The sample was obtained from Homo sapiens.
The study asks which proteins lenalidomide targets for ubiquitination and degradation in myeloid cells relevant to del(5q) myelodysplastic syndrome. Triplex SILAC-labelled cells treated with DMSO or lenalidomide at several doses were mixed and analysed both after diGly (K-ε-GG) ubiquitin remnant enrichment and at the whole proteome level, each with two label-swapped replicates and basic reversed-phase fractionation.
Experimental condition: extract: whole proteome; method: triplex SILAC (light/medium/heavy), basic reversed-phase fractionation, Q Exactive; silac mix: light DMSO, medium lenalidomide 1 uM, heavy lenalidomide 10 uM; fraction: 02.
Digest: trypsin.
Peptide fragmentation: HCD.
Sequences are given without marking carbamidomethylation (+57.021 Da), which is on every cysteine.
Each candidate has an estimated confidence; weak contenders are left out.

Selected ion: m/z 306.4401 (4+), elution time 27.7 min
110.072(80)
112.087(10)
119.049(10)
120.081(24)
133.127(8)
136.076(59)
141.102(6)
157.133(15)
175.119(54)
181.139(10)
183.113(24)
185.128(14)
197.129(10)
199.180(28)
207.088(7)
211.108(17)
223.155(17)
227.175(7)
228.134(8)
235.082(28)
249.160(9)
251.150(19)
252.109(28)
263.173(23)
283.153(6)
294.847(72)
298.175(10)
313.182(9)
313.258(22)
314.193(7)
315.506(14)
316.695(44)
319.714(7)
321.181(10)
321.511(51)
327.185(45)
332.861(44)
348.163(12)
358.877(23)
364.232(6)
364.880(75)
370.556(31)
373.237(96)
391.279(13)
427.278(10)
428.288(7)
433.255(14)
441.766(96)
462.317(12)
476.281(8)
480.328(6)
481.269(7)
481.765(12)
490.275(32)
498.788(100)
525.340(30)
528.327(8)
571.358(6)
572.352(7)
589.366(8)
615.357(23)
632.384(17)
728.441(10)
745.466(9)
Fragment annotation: immonium H 110.072, immonium R-NH3 112.087, y1+ 175.119, a2+ 199.180, internal HL-CO 223.155, b2+ 227.175, internal LN 228.134, y6+++ 249.160, internal HL 251.150, internal NH 252.109, y7+++ 294.847, y2-NH3+ 314.193, y5++ 316.695, y8+++ 332.861, y6-H2O++ 364.232, y9+++ 370.556, y6++ 373.237, y3-NH3+ 427.278, y7-NH3++ 433.255, y7++ 441.766, y8-NH3++ 490.275, y8++ 498.788, y4-NH3+ 528.327, y5-NH3+ 615.357, y5+ 632.384, y6-NH3+ 728.441, y6+ 745.466
Peptide: ILNHLSTLRR
Est. probability: 99%
Elemental formula: C53H95N19O14 | Monoisotopic mass: 1221.7306 Da | Precursor error: +0.6 ppm | Explained intensity: 57% | Bonds covered: 6 of 9 | Source protein: Tripartite motif-containing protein 26 (TRIM26, Q12899) | Residues: 149-158